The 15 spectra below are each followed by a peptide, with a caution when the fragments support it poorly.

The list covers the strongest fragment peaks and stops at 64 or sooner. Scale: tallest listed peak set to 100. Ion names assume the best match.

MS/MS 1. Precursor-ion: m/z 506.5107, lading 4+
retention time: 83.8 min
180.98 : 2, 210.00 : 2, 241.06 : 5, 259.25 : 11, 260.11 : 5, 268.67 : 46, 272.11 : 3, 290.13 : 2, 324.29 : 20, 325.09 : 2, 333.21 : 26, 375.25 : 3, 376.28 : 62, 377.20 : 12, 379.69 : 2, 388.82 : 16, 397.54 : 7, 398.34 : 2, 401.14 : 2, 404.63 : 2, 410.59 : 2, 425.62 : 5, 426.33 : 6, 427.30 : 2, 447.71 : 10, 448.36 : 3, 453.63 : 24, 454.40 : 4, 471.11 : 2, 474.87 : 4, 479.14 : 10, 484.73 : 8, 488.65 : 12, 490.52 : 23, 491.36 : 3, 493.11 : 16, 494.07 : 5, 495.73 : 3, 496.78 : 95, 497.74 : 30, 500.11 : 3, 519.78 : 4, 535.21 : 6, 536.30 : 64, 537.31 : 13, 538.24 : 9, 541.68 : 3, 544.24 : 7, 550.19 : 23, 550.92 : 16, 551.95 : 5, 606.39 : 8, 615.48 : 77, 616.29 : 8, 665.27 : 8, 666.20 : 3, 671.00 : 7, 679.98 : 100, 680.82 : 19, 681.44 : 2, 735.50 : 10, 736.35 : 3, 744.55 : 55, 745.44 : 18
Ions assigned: {"268.67": "y2^2", "333.21": "y3^2", "376.28": "y1", "377.20": "y1+i", "536.30": "y2", "537.31": "y2+i", "550.92": "b8^2", "615.48": "b9^2", "665.27": "y3", "666.20": "y3+i", "679.98": "b10^2", "735.50": "b11-H2O^2", "744.55": "b11^2"}
Ranked matches:
1. (+229.16)-IIHEAGYSEEEC(+57.02)K(+229.16) - very strong, 99%
Protein's organism: Homo sapiens

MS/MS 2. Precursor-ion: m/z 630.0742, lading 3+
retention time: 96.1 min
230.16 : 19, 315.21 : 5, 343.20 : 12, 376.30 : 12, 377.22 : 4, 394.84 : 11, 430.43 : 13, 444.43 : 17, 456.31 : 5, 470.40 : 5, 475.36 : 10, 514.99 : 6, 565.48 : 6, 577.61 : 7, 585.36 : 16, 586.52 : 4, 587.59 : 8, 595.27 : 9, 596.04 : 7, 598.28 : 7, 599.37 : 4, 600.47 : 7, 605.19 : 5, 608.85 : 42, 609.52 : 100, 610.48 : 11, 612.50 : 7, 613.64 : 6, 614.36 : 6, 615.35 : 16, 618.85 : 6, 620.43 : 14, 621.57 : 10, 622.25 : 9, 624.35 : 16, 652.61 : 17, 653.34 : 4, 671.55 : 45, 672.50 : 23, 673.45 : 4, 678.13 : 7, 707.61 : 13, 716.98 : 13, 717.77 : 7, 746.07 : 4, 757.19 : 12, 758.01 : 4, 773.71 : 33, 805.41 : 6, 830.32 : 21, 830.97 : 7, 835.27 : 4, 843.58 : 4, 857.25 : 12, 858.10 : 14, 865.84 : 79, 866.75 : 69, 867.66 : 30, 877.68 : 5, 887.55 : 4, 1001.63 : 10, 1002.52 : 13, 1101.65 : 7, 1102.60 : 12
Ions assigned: {"315.21": "a1", "343.20": "b1", "376.30": "y1", "377.22": "y1+i", "456.31": "b2", "475.36": "y2", "514.99": "y5^2", "565.48": "y6^2", "585.36": "b3", "586.52": "b3+i", "608.85": "y7^2", "624.35": "parent-H2O^3", "652.61": "y8^2", "671.55": "y4", "707.61": "b9^2", "716.98": "y9^2", "757.19": "b10^2", "773.71": "y10^2"}
Ranked matches:
1. (+229.16)-LIESSTK(+229.16)PVVK(+229.16) - very strong, 99%
Protein's organism: Homo sapiens

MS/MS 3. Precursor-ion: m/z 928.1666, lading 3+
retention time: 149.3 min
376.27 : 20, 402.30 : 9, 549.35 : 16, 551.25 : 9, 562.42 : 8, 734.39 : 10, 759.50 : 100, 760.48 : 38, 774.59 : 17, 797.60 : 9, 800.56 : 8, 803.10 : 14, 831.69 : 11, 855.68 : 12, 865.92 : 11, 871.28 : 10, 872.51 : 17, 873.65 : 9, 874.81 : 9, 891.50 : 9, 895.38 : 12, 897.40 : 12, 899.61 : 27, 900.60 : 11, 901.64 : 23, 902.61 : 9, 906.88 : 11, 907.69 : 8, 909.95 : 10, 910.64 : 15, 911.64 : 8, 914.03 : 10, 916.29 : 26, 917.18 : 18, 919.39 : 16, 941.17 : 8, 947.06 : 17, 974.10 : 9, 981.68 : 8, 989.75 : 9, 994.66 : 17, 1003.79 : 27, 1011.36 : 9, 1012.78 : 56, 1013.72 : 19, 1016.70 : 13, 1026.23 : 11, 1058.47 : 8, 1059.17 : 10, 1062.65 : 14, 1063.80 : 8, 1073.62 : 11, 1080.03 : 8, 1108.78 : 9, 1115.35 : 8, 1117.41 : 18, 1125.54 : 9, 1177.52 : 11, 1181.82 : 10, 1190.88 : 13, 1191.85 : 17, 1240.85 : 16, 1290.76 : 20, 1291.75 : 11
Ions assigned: {"402.30": "y3", "549.35": "y4", "759.50": "y6", "760.48": "y6+i", "774.59": "b12-H2O^2", "800.56": "b5", "855.68": "b14^2", "872.51": "y7", "873.65": "y7+i", "899.61": "b6", "900.60": "b6+i", "947.06": "b17-H2O^2", "1012.78": "b18^2", "1016.70": "y9", "1062.65": "b7", "1063.80": "b7+i", "1073.62": "y10", "1108.78": "b20-H2O^2", "1240.85": "b22^2", "1290.76": "b9", "1291.75": "b9+i"}
Ranked matches:
1. (+229.16)-TLQDLVYDLSTSGSGSGLPLFVQR - strong, 90%
Protein's organism: Homo sapiens

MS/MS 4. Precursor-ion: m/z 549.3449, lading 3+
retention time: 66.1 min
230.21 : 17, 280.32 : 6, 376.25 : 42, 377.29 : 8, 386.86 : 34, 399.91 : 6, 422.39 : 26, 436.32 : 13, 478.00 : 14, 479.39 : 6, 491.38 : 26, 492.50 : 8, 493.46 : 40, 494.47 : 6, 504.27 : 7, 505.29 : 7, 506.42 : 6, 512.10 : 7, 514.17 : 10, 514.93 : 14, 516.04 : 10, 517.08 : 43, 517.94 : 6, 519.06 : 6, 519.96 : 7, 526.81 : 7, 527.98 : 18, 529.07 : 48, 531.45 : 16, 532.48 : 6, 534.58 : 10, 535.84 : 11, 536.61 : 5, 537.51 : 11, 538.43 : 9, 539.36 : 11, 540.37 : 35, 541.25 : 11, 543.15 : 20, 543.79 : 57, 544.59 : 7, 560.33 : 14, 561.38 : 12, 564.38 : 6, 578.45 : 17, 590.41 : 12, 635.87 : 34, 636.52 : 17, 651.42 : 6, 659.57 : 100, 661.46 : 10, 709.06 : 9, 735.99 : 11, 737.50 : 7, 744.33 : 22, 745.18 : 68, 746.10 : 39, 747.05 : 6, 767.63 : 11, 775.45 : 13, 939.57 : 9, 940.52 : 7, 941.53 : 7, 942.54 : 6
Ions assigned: {"376.25": "y1", "377.29": "y1+i", "386.86": "b3^2", "436.32": "b4^2", "491.38": "y2", "492.50": "y2+i", "493.46": "b5^2", "529.07": "b6^2", "578.45": "b7^2", "590.41": "y3", "635.87": "b8^2", "661.46": "y4", "775.45": "y5"}
Ranked matches:
1. (+229.16)-K(+229.16)ANVNAVDK(+229.16) - very strong, 99%
Protein's organism: Homo sapiens

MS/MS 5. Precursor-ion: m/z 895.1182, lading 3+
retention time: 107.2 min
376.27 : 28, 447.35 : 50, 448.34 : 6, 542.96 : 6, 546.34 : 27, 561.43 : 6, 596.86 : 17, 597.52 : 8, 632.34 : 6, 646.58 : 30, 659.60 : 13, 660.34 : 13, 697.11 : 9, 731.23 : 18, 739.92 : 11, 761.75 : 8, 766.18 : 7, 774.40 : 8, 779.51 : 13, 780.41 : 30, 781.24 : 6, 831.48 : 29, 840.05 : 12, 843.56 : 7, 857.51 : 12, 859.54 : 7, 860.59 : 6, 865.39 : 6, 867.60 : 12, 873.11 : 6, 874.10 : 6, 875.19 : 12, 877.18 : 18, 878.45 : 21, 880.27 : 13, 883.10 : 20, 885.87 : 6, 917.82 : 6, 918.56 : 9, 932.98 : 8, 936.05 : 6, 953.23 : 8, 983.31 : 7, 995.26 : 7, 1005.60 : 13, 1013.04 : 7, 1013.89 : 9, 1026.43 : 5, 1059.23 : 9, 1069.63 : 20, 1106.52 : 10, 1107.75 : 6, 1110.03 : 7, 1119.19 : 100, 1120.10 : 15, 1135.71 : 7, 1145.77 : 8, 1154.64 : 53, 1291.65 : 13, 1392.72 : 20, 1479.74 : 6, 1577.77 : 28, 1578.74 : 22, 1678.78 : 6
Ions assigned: {"376.27": "y1", "447.35": "y2", "448.34": "y2+i", "546.34": "y3 or a3", "632.34": "b9^2", "659.60": "y4", "739.92": "b11^2", "780.41": "b12-H2O^2", "831.48": "y6", "840.05": "b13^2", "918.56": "y7", "1005.60": "y8", "1013.04": "b17^2", "1069.63": "b18^2", "1106.52": "y9", "1110.03": "b19-H2O^2", "1119.19": "b19^2", "1135.71": "b8", "1145.77": "b20-H2O^2", "1154.64": "b20^2", "1577.77": "b12", "1578.74": "b12+i", "1678.78": "b13"}
Ranked matches:
1. (+229.16)-LC(+57.02)ADSAC(+57.02)QQNTVTSSGDLVAK(+229.16) - very strong, 99%
Protein's organism: Homo sapiens

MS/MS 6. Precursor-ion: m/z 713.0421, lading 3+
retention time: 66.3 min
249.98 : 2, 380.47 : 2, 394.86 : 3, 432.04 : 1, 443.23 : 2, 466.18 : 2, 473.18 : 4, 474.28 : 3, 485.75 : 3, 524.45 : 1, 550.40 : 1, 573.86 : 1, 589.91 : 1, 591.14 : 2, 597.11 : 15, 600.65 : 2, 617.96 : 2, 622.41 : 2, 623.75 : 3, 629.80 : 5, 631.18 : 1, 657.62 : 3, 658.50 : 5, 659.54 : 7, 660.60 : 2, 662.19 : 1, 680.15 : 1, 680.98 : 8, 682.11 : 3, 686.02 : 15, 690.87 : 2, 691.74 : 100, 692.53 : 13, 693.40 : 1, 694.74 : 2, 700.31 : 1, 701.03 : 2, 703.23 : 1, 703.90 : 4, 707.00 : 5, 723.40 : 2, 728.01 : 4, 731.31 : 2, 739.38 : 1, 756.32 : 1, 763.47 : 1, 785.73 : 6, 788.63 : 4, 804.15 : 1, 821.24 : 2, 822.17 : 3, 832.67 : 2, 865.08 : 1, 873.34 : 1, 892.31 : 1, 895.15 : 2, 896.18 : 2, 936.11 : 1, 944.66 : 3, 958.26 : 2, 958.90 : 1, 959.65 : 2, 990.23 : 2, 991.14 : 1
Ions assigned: {"394.86": "b3^2", "466.18": "y3", "788.63": "b3"}
Ranked matches:
1. (+229.16)-NSK(+229.16)PNM(+15.99)VEAPEQYR - strong, 90%
Protein's organism: Homo sapiens

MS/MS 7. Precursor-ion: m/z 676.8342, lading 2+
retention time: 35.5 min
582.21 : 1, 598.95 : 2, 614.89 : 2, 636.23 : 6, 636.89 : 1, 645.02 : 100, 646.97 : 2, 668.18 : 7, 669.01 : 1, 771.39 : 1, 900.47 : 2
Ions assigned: {"771.39": "b4", "900.47": "b5"}
Ranked matches:
1. (+229.16)-RQQEEMM(+15.99)R - weak, 45%
2. (+229.16)-RQQEEM(+15.99)MR - weak, 40%
Protein's organism: Homo sapiens

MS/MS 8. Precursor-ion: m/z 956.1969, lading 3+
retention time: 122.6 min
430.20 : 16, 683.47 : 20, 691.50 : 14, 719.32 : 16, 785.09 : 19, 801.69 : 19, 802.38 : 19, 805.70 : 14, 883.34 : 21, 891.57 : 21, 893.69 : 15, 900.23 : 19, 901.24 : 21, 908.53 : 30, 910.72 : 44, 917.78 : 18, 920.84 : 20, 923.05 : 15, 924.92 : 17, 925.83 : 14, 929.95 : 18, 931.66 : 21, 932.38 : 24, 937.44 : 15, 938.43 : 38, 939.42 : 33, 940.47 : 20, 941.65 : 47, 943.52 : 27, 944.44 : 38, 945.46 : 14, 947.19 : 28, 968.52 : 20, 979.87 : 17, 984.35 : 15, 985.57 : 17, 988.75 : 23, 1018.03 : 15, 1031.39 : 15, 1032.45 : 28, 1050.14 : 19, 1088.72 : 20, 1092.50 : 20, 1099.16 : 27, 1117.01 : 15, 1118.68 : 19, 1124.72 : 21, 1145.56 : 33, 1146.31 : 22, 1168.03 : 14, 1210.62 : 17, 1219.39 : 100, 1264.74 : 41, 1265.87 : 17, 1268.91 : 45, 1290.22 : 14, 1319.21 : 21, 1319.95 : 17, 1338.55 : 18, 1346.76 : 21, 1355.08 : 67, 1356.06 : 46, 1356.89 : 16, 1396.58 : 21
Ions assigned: {"430.20": "b2", "691.50": "b5", "802.38": "b14^2", "891.57": "b7", "893.69": "y10-NH3", "910.72": "y10", "988.75": "y21^2", "1032.45": "y22^2", "1088.72": "y23^2 or a10", "1145.56": "y25^2", "1219.39": "y26^2", "1264.74": "y14", "1265.87": "y14+i", "1268.91": "y27^2", "1346.76": "b27^2"}
Ranked matches:
1. (+229.16)-TVFGGLSGPATTQRPGLSPALGGPGVSR - strong, 90%
Protein's organism: Homo sapiens

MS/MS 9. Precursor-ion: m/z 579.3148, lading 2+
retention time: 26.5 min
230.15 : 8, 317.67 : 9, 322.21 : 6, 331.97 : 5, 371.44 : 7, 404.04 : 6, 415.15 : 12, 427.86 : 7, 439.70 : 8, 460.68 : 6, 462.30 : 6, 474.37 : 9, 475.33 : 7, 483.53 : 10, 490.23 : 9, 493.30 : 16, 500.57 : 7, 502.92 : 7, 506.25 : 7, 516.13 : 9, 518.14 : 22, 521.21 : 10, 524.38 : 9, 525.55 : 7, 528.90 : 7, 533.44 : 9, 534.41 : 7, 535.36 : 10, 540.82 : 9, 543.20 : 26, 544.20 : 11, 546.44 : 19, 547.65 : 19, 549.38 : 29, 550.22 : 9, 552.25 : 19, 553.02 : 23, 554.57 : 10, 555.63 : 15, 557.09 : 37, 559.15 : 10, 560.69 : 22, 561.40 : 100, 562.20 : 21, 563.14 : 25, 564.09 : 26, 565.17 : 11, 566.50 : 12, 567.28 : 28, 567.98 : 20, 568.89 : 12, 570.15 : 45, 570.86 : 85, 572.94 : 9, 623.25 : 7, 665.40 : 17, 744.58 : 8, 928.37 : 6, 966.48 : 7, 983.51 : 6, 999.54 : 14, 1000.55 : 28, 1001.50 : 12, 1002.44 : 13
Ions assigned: {"415.15": "b2", "493.30": "y5", "524.38": "a3", "535.36": "b3-NH3", "552.25": "b3", "570.15": "parent-H2O^2", "665.40": "b4", "966.48": "b8-NH3", "983.51": "b8"}
Ranked matches:
1. (+229.16)-GQHLGSSSR - strong, 95%
Protein's organism: Homo sapiens

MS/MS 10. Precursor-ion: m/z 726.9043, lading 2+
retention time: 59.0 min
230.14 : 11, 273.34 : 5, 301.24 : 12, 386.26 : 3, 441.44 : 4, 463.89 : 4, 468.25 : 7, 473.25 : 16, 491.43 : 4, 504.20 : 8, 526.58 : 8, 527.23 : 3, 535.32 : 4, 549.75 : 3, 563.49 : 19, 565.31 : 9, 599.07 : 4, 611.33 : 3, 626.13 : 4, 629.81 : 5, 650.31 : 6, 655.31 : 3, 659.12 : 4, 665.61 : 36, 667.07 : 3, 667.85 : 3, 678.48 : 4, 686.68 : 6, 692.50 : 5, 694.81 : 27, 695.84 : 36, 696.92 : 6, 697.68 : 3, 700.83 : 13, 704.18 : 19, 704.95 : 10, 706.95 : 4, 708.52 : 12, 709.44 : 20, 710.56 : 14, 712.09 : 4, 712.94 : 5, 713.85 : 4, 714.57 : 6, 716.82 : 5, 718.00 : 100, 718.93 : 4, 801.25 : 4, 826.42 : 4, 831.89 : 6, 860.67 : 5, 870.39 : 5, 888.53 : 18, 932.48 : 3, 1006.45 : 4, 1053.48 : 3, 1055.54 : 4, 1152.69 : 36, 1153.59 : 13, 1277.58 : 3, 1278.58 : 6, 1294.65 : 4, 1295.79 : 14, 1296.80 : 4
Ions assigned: {"273.34": "a1", "301.24": "b1", "468.25": "y4", "565.31": "y5", "714.57": "b5", "718.00": "parent-H2O^2", "826.42": "y8", "870.39": "b7-H2O", "888.53": "b7", "1055.54": "y10", "1152.69": "y11", "1153.59": "y11+i", "1278.58": "b11"}
Ranked matches:
1. (+229.16)-APQTSSSPPPVR - very strong, 99%
Protein's organism: Homo sapiens

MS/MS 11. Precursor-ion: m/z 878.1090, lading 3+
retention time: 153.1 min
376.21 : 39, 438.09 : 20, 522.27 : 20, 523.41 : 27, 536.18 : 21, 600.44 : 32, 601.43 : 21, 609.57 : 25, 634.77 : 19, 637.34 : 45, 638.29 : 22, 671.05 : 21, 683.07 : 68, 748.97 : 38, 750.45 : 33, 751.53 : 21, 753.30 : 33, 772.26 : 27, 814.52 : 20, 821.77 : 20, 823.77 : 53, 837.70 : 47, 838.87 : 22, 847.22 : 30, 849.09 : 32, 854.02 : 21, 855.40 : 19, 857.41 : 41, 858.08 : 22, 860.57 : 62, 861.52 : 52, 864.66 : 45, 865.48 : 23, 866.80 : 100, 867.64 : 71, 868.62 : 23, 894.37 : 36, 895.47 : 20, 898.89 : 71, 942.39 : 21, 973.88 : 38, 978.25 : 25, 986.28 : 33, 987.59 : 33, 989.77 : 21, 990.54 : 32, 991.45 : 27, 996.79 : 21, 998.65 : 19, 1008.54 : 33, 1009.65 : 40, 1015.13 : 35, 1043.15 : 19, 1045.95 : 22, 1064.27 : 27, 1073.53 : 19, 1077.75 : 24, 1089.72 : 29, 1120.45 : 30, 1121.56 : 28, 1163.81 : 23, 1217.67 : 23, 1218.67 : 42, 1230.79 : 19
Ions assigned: {"522.27": "y4", "634.77": "y11^2", "637.34": "y5", "638.29": "y5+i", "683.07": "b10^2", "750.45": "y6", "814.52": "y14-H2O^2", "823.77": "y14^2", "894.37": "y8", "895.47": "y8+i", "898.89": "b14^2", "987.59": "b7", "998.65": "b16^2", "1008.54": "y9", "1217.67": "b9"}
Ranked matches:
1. (+229.16)-STPVM(+15.99)IITEFMENGSLDSFLR - very strong, 99%
Protein's organism: Homo sapiens

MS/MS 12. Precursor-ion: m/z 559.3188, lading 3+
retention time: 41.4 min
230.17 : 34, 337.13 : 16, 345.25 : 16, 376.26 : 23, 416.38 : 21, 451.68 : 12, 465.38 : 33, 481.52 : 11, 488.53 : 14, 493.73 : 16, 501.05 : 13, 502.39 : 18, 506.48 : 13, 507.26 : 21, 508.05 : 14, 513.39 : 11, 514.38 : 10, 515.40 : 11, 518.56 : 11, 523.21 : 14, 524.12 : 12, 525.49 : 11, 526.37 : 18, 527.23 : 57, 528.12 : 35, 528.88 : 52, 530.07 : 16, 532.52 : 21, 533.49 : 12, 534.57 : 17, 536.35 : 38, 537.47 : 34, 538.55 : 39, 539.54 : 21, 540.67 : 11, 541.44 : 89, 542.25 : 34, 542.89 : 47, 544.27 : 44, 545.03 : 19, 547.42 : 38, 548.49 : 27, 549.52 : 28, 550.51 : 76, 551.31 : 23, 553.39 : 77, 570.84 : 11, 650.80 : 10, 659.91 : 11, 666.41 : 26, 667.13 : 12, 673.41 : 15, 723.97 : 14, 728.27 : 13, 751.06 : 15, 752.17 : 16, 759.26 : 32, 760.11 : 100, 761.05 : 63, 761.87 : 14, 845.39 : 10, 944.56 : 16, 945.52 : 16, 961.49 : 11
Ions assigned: {"345.25": "b1", "376.26": "y1", "416.38": "b3^2", "451.68": "b4^2", "502.39": "b5^2", "536.35": "y2", "553.39": "parent-H2O^3", "570.84": "b6^2", "650.80": "b7^2", "666.41": "y7^2", "673.41": "y3", "845.39": "y5"}
Ranked matches:
1. (+229.16)-DK(+229.16)EATHC(+57.02)K(+229.16) - strong, 90%
Protein's organism: Homo sapiens

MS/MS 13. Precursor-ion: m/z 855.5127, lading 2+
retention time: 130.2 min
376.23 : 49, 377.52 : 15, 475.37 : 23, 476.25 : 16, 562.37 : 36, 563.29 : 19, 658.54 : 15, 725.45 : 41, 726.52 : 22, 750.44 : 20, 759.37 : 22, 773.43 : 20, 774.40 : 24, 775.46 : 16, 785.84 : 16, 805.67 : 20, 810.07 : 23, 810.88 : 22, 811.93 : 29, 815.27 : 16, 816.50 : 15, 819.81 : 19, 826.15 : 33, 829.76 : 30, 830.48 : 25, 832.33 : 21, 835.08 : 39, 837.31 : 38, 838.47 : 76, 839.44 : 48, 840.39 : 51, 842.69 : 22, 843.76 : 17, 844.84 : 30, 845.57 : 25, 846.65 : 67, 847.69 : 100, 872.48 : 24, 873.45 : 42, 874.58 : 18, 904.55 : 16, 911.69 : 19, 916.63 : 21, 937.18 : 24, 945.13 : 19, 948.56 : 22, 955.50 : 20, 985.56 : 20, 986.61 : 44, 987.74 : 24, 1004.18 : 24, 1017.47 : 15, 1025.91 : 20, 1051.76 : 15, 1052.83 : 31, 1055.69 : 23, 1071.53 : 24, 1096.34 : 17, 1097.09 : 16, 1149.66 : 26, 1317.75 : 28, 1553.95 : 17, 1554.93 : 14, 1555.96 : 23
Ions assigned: {"376.23": "y1", "475.37": "y2", "562.37": "y3", "725.45": "y4", "726.52": "y4+i", "773.43": "b6", "838.47": "y5", "839.44": "y5+i", "846.65": "parent-H2O^2", "872.48": "b7", "985.56": "b8", "1317.75": "b11-NH3"}
Ranked matches:
1. (+229.16)-STGALNVLYSVK(+229.16) - very strong, 99%
Protein's organism: Homo sapiens

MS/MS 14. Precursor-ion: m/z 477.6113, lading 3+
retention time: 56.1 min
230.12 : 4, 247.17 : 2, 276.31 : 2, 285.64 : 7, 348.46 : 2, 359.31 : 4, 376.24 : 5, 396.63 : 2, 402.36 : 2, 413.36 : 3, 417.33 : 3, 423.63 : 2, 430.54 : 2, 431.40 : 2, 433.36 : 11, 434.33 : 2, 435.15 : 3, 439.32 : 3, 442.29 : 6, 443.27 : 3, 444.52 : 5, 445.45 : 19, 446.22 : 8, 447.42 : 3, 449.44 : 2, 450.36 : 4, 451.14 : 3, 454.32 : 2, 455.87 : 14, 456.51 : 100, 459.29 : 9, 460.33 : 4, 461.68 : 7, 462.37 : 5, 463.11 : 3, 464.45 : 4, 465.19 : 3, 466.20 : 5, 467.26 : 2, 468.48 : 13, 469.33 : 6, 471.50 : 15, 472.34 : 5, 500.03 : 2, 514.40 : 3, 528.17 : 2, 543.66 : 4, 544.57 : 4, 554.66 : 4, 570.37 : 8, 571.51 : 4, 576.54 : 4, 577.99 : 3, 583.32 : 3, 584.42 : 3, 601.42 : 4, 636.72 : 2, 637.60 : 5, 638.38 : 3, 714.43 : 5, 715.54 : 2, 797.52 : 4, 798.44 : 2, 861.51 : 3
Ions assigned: {"376.24": "y1", "433.36": "y2", "434.33": "y2+i", "459.29": "y6^2", "471.50": "parent-H2O^3", "570.37": "y3", "571.51": "y3+i", "601.42": "b4", "714.43": "b5", "715.54": "b5+i", "861.51": "b6"}
Ranked matches:
1. (+229.16)-VGQSIM(+15.99)HGK(+229.16) - very strong, 99%
Protein's organism: Homo sapiens

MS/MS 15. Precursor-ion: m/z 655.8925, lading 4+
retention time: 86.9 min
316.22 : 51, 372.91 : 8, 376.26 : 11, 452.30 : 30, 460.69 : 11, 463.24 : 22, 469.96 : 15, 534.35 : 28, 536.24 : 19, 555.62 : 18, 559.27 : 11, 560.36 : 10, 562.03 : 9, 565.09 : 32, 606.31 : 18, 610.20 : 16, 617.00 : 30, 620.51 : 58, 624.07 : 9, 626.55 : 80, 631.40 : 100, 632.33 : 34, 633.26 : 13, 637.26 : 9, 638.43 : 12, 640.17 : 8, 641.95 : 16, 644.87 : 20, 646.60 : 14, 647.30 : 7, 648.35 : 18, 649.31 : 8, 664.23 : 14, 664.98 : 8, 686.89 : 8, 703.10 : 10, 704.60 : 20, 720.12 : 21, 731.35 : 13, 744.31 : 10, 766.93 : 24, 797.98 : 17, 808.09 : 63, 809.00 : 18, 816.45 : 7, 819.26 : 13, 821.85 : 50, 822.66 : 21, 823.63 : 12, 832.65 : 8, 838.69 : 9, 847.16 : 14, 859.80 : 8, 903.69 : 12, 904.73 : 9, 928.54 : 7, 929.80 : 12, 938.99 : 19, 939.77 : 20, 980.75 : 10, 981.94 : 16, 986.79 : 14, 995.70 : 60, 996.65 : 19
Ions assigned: {"316.22": "y4^2", "372.91": "y5^2", "376.26": "y1", "452.30": "b5^2", "463.24": "y2", "534.35": "y3", "565.09": "b10^3", "626.55": "b12^3", "631.40": "y4", "632.33": "y4+i", "704.60": "b7^2", "731.35": "b3", "847.16": "b10^2", "859.80": "y12^2", "903.69": "b5", "928.54": "y7", "938.99": "b12^2", "995.70": "b13^2"}
Ranked matches:
1. (+229.16)-K(+229.16)SGGDFK(+229.16)PTSPSLPASK(+229.16) - very strong, 99%
Protein's organism: Homo sapiens

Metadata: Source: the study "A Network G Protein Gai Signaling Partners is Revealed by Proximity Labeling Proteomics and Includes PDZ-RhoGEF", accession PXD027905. The sample derives from Homo sapiens. Digested with trypsin. These are CID spectra acquired on Orbitrap Fusion. MS2 resolution: low (0.5 m/z tolerance).